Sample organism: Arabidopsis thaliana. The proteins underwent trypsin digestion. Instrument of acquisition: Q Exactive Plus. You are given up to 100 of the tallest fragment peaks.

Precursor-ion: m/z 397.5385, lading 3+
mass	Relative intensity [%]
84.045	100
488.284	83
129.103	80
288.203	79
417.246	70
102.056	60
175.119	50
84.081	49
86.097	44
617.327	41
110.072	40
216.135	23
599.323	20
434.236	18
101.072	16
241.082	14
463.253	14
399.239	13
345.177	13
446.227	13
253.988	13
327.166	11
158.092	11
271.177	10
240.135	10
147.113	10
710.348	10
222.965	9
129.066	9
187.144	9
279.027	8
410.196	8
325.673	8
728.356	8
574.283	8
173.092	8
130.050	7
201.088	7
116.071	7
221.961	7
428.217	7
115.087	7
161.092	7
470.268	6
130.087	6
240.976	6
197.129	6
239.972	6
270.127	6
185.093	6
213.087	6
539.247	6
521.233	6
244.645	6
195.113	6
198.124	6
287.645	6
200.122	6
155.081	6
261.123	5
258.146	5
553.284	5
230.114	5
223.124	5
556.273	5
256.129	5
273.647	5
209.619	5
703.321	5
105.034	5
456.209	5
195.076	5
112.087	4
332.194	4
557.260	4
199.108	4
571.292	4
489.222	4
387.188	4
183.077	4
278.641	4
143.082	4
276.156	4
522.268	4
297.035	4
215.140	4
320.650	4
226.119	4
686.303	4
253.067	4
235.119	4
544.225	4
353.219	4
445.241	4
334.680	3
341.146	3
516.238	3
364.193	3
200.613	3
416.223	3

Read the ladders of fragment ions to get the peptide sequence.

The precursor sits at m/z 397.5385 with charge 3+, so the neutral mass is 1189.594 Da.

We read the y series from the C-terminus, starting from water plus a proton (19.018):
y1 175.119: +156.101 = R
y2 288.203: +113.084 = L/I
y3 417.246: +129.043 = E
y4 488.284: +71.038 = A
y5 617.327: +129.043 = E
Last y ion to whole peptide (MH+): 573.27 = a gap that this step does not resolve

The b ions, taken from the N-terminus, build up from a proton (1.007):
b2 216.135: +215.128 = tentatively K + S, order unknown
b3 345.177: +129.042 = E
b4 446.227: +101.050 = T
b5 574.283: +128.056 = Q
b6 703.321: +129.038 = E

Together the steps give (215.128 Da)ETQEAELR, with each open stretch written as its mass. L is written for L/I.

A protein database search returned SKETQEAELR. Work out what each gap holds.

215.128: SK, 215.127 by calculation
The whole peptide comes to 1189.594 Da, against 1189.594 measured.

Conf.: 99%
Fragment matches:
ion	m/z
imm. E-H2O	84.05
imm. K-NH3	84.08
imm. L/I	86.10
imm. Q	101.07
imm. E	102.06
imm. R-NH3	112.09
y1-NH3	158.09
b3 2+	173.09
y1	175.12
EA-H2O internal	183.08
b2-H2O	198.12
b2-NH3	199.11
y3-H2O 2+	200.12
y3-NH3 2+	200.61
EA internal	201.09
b2	216.14
TQ internal	230.11
KE-H2O internal	240.14
y4 2+	244.65
KE internal	258.15
y2-NH3	271.18
b5-H2O 2+	278.64
b5 2+	287.65
y2	288.20
b3-H2O	327.17
b3	345.18
y6-H2O 2+	364.19
y3-H2O	399.24
y3	417.25
b4-H2O	428.22
b4	446.23
y4-H2O	470.27
y4	488.28
b5-H2O	556.27
b5-NH3	557.26
b5	574.28
y5	617.33
b6-NH3	686.30
b6	703.32
y6-NH3	728.36